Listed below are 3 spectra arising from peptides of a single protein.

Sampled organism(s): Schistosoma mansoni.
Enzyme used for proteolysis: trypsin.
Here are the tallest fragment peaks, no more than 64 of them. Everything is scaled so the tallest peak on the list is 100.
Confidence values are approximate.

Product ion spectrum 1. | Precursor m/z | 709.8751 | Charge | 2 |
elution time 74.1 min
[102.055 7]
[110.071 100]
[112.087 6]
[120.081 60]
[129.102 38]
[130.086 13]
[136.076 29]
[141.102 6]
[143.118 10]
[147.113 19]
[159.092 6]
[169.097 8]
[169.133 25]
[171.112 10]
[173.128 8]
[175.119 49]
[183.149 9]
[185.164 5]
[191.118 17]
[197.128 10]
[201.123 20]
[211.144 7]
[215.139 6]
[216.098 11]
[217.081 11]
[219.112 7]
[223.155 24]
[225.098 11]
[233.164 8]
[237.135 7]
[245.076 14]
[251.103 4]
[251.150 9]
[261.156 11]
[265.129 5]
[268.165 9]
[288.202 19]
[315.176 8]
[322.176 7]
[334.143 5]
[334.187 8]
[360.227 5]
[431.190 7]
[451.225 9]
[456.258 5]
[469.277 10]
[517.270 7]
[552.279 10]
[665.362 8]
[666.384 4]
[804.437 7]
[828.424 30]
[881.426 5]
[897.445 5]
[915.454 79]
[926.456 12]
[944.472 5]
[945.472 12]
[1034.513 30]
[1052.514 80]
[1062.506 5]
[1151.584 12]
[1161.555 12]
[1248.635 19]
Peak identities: 175.119 [y_1 +R] | 451.225 [y_3 +FE] | 552.279 [y_4 +T] | 665.362 [y_5 +L] | 828.424 [y_6 +Y] | 915.454 [y_7 +S] | 1052.514 [y_8 +H] | 1151.584 [y_9 +V] | 1248.635 [y_10 +P] | 171.112 [b_2 +VA] | 268.165 [b_3 +P] | 897.445 [y_7-H2O] | 1034.513 [y_8-H2O] | 143.118 [a_2] | 141.102 [internal-AP-CO] | 169.097 [internal-AP] | 169.133 [internal-PV-CO] | 197.128 [internal-PV] | 215.139 [internal-LT] | 225.098 [internal-HS] | 237.135 [internal-VH] | 251.103 [internal-SY] | 334.187 [internal-PVH] | 102.055 [E immonium] | 110.071 [H immonium] | 112.087 [R-NH3 immonium] | 120.081 [F immonium] | 136.076 [Y immonium]
First choice: VAPVHSYLTFER
P(correct): 99%

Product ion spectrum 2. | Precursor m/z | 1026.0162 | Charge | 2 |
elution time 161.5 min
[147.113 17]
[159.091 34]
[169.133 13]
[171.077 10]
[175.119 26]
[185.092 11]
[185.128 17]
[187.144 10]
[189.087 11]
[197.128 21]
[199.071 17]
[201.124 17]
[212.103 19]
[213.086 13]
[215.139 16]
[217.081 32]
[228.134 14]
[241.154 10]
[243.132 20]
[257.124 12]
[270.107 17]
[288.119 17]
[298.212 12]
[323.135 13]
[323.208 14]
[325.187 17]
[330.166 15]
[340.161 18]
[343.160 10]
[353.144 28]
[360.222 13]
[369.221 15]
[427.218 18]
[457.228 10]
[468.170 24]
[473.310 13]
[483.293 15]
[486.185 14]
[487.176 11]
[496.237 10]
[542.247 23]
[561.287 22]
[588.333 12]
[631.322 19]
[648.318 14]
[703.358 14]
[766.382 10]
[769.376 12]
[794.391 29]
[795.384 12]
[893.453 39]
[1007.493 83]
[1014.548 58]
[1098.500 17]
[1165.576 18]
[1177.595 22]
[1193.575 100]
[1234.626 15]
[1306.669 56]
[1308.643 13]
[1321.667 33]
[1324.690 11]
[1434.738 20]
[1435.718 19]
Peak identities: 147.113 [y_1 +K] | 360.222 [y_3 +NV] | 473.310 [y_4 +L] | 588.333 [y_5 +D] | 703.358 [y_6 +D] | 1014.548 [y_9 +PTL] | 1177.595 [y_10 +Y] | 1234.626 [y_11 +G] | 1321.667 [y_12 +S] | 1434.738 [y_13 +L] | 217.081 [b_2 +ES] | 288.119 [b_3 +A] | 199.071 [b_2-H2O] | 270.107 [b_3-H2O] | 486.185 [b_5-H2O] | 189.087 [a_2] | 330.166 [internal-TDI] | 343.160 [internal-DLN] | 427.218 [internal-PTLD] | 457.228 [internal-LDDL] | 542.247 [internal-PTLDD]
First choice: ESATDILSGYPTLDDLNVK
P(correct): 99%

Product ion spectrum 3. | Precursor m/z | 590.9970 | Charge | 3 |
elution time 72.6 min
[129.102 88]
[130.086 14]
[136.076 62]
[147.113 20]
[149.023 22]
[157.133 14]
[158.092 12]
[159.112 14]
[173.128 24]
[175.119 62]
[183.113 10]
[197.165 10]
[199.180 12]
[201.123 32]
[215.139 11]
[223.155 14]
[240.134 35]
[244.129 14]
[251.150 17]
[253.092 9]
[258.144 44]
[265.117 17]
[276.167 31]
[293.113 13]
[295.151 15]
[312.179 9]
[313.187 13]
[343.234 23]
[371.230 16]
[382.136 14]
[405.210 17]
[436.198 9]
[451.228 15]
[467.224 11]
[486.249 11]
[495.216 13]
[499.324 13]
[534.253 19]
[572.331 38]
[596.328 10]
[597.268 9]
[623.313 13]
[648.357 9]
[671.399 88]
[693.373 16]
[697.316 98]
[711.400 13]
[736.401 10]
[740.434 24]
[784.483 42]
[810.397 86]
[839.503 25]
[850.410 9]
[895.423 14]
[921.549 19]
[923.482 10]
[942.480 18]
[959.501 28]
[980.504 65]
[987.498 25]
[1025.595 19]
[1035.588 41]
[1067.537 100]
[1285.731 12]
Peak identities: 175.119 [y_1 +R] | 312.179 [y_2 +H] | 572.331 [y_4 +FL] | 671.399 [y_5 +V] | 784.483 [y_6 +I] | 921.549 [y_7 +H] | 1035.588 [y_8 +N] | 1285.731 [y_10 +HI] | 371.230 [b_3 +KLE] | 486.249 [b_4 +D] | 623.313 [b_5 +H] | 736.401 [b_6 +I] | 987.498 [b_8 +NH] | 158.092 [y_1-NH3] | 295.151 [y_2-NH3] | 343.234 [a_3] | 959.501 [a_8] | 382.136 [internal-EDH]
First choice: KLEDHINHIVFLHR
P(correct): 98%
Probable second peptide in the scan: ISGLIYEETR (2+), giving 201.123 [b_2] | 258.144 [b_3] | 276.167 [y_2] | 405.210 [y_3] | 534.253 [y_4] | 697.316 [y_5] | 810.397 [y_6] | 923.482 [y_7] | 980.504 [y_8] | 1067.537 [y_9]

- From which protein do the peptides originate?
  NADH dehydrogenase [ubiquinone] 1 alpha subcomplex subunit 9, mitochondrial (A0A3Q0KK25).

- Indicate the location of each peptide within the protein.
  VAPVHSYLTFER (321-332), ESATDILSGYPTLDDLNVK (336-354), KLEDHINHIVFLHR (357-370).

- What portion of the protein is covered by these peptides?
  That is 45 of 393 residues, so 11%.